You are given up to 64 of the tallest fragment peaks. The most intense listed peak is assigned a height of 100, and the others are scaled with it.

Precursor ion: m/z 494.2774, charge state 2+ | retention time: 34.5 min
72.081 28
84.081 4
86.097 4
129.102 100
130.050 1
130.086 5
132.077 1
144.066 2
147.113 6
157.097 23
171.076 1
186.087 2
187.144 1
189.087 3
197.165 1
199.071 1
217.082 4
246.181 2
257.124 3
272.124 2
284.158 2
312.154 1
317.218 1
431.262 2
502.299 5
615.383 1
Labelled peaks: y1 = 147.113; y2 = 246.181; y3 = 317.218; y4 = 431.262; y5 = 502.299; y6 = 615.383; b2 = 157.097; b3 = 272.124; y1-NH3 = 130.086; a2 = 129.102; internal-AN = 186.087; internal-DT-CO = 189.087; internal-DT-H2O = 199.071; internal-DT = 217.082; internal-ANA = 257.124; imm(V) = 72.081; imm(K-NH3) = 84.081; imm(L/I) = 86.097
Putative peptide: GVDTLANAVK (confidence 99%)
Chemical formula: C42H74N12O15
Theoretical neutral mass: 986.5397 Da
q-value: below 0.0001
Protein match: Chaperonin GroEL (groL, A0A0B6APH8)
Taxon: Priestia megaterium

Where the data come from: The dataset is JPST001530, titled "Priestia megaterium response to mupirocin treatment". This one is from Priestia megaterium NBRC 15308 = ATCC 14581. Sample details: strain: NBRC 15308 (ATCC 14581). The proteins had been digested by trypsin. Recorded on Q Exactive.